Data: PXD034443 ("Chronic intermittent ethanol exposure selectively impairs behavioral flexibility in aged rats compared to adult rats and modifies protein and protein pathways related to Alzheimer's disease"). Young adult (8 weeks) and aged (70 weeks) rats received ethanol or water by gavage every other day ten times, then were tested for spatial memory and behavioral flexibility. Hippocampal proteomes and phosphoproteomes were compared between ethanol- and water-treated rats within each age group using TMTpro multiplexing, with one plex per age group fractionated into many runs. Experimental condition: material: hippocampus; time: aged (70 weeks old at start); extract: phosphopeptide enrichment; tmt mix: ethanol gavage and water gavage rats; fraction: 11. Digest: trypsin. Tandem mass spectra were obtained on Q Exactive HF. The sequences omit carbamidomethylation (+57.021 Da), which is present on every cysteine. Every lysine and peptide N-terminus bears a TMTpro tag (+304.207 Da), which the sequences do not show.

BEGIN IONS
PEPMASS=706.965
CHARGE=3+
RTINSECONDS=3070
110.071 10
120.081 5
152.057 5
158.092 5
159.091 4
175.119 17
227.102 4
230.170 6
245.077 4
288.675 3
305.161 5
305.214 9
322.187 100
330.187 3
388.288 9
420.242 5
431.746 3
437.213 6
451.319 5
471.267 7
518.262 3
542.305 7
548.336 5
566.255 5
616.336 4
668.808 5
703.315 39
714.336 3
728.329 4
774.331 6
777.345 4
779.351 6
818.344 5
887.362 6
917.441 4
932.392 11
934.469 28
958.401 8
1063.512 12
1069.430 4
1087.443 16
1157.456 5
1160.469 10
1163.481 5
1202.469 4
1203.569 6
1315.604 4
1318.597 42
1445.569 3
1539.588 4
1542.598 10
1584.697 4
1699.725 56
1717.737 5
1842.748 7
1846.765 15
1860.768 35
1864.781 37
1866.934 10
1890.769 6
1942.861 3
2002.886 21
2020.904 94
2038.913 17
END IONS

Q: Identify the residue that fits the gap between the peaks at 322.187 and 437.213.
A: The interval measures 115.026 and matches aspartate (D), residue mass 115.027.

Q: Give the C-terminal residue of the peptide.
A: R, that is, arginine.

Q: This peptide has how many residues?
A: Peptide length = 14 residues.

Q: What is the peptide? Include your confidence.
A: RDGWDEAS(ph)DHEDFR
Chance of being right: 98%

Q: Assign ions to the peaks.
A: 175.119: y1; 322.187: y2; 437.213: y3; 566.255: y4; 703.315: y5; 818.344: y6; 288.675: b2++; 934.469: b5; 1063.512: b6; 158.092: y1-NH3; 305.161: y2-NH3; 887.362: y7-H3PO4; 958.401: y8-H3PO4; 1087.443: y9-H3PO4; 1202.469: y10-H3PO4; 1445.569: y12-H3PO4; 616.336: b3-NH3; 917.441: b5-NH3; 1203.569: b8-H3PO4; 1318.597: b9-H3PO4; 728.329: b10-H3PO4++; 1584.697: b11-H3PO4; 1699.725: b12-H3PO4; 245.077: internal-DE; 110.071: imm. H; 120.081: imm. F; 159.091: imm. W; 305.214: cleaved tag